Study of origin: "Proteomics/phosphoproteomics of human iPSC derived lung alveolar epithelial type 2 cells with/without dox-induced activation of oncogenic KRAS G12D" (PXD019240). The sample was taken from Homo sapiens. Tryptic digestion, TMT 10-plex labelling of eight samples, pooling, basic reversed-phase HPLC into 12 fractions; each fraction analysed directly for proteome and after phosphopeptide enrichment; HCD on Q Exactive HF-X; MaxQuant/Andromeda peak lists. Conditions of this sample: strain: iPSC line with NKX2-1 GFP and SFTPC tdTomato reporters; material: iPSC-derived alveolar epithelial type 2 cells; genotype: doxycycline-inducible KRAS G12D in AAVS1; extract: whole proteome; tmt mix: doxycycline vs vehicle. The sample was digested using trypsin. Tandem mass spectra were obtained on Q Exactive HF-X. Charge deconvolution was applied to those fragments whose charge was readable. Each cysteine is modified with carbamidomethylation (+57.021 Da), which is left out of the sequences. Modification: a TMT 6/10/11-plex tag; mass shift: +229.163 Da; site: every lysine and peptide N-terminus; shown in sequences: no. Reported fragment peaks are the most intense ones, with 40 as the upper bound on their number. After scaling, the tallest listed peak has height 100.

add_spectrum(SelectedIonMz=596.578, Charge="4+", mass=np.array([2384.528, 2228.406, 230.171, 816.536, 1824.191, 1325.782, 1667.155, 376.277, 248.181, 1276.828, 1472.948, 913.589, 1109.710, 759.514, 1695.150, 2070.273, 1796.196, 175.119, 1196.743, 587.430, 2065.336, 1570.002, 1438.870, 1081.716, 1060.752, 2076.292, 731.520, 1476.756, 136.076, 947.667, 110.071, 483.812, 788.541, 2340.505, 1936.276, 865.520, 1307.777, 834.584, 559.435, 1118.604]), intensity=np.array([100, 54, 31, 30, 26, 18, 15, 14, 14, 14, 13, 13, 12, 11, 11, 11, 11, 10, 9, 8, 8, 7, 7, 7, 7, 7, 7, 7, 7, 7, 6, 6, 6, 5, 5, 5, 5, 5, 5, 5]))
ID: QKCQDETQMISSLK (low, 60%)
Neutral mass: 2382.283 Da
Identified fragments: 230.171 cleaved tag, 376.277 y1, 1476.756 b8, 1118.604 b5